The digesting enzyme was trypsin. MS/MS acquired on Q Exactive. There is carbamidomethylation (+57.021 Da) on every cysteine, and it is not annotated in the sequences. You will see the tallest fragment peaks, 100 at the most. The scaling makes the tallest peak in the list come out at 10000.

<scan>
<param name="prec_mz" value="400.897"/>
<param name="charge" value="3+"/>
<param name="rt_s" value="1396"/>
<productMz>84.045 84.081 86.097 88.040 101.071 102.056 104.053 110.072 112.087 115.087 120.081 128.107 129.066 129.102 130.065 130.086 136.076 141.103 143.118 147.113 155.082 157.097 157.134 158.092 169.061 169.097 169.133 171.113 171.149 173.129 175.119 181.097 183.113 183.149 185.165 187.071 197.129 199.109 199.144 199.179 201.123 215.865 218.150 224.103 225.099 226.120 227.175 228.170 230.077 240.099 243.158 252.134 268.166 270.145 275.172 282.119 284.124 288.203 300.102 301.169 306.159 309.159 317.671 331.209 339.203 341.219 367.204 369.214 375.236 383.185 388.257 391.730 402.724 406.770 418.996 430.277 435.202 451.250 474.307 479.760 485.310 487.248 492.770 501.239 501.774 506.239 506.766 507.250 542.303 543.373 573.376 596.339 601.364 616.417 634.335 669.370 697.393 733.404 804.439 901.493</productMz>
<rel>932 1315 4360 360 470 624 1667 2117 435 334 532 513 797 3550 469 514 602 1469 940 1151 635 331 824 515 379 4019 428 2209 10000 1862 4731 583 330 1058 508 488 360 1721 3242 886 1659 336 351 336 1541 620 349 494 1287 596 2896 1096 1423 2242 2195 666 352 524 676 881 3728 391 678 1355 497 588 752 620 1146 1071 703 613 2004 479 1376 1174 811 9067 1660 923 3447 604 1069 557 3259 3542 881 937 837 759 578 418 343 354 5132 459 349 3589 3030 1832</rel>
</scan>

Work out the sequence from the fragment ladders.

The precursor appears at m/z 400.897 with charge 3+; its neutral mass is 1199.669 Da.

y ladder, starting at 19.018 for water plus a proton, read from the C-terminus:
y1 175.119: +156.101 = R
y2 306.159: +131.040 = M
y3 435.202: +129.043 = E
y4 506.239: +71.037 = A
y5 634.335: +128.096 = K
y6 733.404: +99.069 = V
y7 804.439: +71.035 = A
y8 901.493: +97.054 = P
Difference between MH+ and the last y ion: 299.18 = a gap (residues unknown)

So far the sequence reads (299.18 Da)PAVKAEMR, with masses in place of the unread parts.

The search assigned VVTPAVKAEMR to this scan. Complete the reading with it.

- VVT: calculated 299.185, observed 299.18
Calculated mass 1199.670 Da; observed 1199.669 Da.

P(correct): 99%
Fragment annotation: immonium E-H2O (84.05); immonium K-NH3 (84.08); immonium E (102.06); immonium M (104.05); immonium R-NH3 (112.09); int PA-CO (141.10); int AV-CO (143.12); y1-NH3 (158.09); int PA (169.10); int AV (171.11); a2 (171.15); int VT-CO (173.13); y1 (175.12); int TP-H2O (181.10); int VT-H2O (183.11); int TP (199.11); b2 (199.14); int VT (201.12); int VK (228.17); int TPA-H2O (252.13); int PAV (268.17); int TPA (270.15); y8(3+) (301.17); y2 (306.16); y5-NH3(2+) (309.16); y5(2+) (317.67); y6(2+) (367.20); int VTPA (369.21); y7(2+) (402.72); y3 (435.20); y8(2+) (451.25); y9-H2O(2+) (492.77); y9(2+) (501.77); y4 (506.24); y10-H2O(2+) (542.30); int PAVKAE (596.34); y5 (634.34); y6 (733.40); y7 (804.44); y8 (901.49)